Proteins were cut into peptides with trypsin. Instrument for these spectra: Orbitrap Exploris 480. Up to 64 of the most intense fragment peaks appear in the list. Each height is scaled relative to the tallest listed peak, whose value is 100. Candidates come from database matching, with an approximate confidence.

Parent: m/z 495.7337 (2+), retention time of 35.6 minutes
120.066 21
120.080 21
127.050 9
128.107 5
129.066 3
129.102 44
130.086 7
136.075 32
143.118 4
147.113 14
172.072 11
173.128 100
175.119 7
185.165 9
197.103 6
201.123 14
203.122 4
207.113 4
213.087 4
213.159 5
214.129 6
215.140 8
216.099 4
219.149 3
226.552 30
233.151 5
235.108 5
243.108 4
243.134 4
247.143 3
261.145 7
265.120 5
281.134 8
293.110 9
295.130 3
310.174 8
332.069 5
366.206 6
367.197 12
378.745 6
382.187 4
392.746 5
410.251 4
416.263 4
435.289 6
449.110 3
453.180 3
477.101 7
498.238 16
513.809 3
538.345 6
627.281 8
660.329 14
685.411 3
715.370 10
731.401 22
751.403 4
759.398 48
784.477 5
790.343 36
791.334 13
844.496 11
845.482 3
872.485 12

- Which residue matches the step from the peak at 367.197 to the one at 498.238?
  Gap 131.041: methionine (M), residue mass 131.040.

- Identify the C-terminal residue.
  K = lysine.

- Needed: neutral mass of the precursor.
  Neutral mass: 989.453 Da; formula: (m/z − 1.00728) × 2.

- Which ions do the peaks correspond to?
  [(173.128, "a2"), (129.102, "y1-H2O"), (790.343, "y6"), (136.075, "immonium Y"), (498.238, "y4"), (147.113, "y1"), (201.123, "b2"), (367.197, "y3"), (627.281, "y5"), (310.174, "y2"), (130.086, "y1-NH3")]

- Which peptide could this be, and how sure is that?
  TVYEMGYK
ID confidence: almost certain, 99%
Competing matches: none in contention

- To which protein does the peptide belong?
  L-asparaginase/GlutRNAGln amidotransferase subunit D (Ferpe_1903, H9UEK9), residues 232 to 239.